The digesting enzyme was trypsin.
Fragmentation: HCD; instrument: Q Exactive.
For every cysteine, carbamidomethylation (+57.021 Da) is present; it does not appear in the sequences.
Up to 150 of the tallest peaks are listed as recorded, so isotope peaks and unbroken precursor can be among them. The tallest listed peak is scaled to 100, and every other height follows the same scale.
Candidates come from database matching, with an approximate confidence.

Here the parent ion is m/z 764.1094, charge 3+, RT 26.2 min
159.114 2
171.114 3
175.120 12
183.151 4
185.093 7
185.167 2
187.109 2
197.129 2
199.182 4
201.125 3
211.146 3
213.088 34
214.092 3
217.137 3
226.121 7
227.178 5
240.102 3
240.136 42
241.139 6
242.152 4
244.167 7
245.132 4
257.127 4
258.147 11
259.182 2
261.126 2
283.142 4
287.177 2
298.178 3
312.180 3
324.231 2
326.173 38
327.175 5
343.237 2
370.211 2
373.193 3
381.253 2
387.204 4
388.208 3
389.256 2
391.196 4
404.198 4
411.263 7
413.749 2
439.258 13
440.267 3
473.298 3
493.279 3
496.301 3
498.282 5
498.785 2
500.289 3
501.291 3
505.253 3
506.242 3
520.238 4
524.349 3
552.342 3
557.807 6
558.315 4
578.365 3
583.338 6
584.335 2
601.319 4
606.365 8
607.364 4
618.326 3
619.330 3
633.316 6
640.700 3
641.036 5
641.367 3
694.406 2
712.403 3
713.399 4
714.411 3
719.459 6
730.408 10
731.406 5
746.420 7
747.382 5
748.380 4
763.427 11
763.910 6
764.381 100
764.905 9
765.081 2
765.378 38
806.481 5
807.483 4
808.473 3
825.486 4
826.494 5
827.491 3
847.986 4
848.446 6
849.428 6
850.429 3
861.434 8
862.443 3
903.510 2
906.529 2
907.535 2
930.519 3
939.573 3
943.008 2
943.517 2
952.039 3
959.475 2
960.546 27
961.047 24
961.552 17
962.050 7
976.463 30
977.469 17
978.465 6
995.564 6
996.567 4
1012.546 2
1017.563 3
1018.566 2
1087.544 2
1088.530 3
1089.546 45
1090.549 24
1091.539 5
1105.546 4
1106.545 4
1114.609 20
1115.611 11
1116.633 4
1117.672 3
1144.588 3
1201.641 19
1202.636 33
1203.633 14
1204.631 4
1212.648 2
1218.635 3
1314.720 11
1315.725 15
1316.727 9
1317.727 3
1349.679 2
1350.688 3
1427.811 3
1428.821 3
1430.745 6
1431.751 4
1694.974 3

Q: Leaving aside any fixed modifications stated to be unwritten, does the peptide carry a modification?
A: No, none to report.

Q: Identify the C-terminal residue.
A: Arginine (R).

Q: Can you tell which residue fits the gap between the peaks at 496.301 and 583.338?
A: Measured gap 87.037 versus residue mass 87.032: a match to serine (S).

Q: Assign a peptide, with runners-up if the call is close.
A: GTVLPQGPLLLSPSSLFSALHR (confidence 99%)

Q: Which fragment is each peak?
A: y1 at 175.120, b3-H2O at 240.136, b3-H2O isotope at 241.139, b3 at 258.147, PQG internal at 283.142, LSP internal at 298.178, y2 at 312.180, PLL internal at 324.231, GPLL internal at 381.253, TVLP internal at 411.263, PQGPL internal at 493.279, y4 at 496.301, PLLLS internal at 524.349, y10^2+ at 557.807, y5 at 583.338, y11^2+ at 601.319, PQGPLL internal at 606.365, PQGPLL internal isotope at 607.364, y6-H2O at 712.403, y13^2+ at 714.411, y6 at 730.408, y6 isotope at 731.406, y7-H2O at 825.486, y16^2+ at 847.986, y17-NH3^2+ at 903.510, y8 at 930.519, y18-NH3^2+ at 952.039, y18^2+ at 960.546, y18^2+ isotope at 961.047, y18^2+ 2nd isotope at 961.552, y18^2+ 3rd isotope at 962.050, y9 at 1017.563, y9 isotope at 1018.566, y10 at 1114.609, y10 isotope at 1115.611, y11 at 1201.641, y12 at 1314.720, y12 isotope at 1315.725, y12 2nd isotope at 1316.727, y12 3rd isotope at 1317.727, y13 at 1427.811, y13 isotope at 1428.821, y16 at 1694.974

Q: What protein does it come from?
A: Phosphatidate phosphatase LPIN1 (LPIN1, Q14693), residues 744 to 765.